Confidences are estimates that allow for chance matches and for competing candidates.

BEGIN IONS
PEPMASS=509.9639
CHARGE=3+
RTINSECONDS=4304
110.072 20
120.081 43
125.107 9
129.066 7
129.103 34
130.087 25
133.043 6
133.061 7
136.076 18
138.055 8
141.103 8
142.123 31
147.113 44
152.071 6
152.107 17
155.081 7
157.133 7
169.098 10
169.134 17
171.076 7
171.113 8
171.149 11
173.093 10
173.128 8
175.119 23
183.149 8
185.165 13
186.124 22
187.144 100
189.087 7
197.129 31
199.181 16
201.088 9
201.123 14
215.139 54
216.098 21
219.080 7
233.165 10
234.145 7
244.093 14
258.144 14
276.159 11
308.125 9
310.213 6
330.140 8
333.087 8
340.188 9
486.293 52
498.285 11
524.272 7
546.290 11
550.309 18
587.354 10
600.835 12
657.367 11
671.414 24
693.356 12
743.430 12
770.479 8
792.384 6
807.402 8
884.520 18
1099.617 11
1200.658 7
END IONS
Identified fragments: 147.11 [y1 +K]; 276.16 [y2 +E]; 486.29 [y4 +PL]; 671.41 [y5 +K(+57.02)]; 770.48 [y6 +V]; 884.52 [y7 +N]; 1099.62 [y9 +SQ]; 550.31 [y9^2]; 1200.66 [y10 +T]; 600.84 [y10^2]; 215.14 [b2 +LT]; 129.10 [y1-H2O]; 130.09 [y1-NH3]; 258.14 [y2-H2O]; 197.13 [b2-H2O]; 310.21 [b3-H2O]; 187.14 [a2]; 171.08 [internal TS-H2O]; 189.09 [internal TS]; 216.10 [internal SQ]; 330.14 [internal SQN]; 340.19 [internal PLE]
Peptide candidates:
1) LTLTSQNVK(+57.02)PLEK | high
PTMs: carbamidomethylation on K9
Precursor error: +2.0 ppm
Backbone bonds with an ion: 9 of 12
Species: Caenorhabditis elegans
Measured neutral mass: 1526.870 Da
Order not shown by the fragments: L1-T2, S5-Q6, P10-L11

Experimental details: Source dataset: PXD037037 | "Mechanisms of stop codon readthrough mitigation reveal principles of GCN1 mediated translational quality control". The study's record names Caenorhabditis elegans and Homo sapiens. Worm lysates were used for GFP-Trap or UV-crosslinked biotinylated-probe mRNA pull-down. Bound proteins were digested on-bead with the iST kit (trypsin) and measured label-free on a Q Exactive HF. Proteins were cut into peptides with trypsin. These are HCD spectra acquired on Q Exactive HF.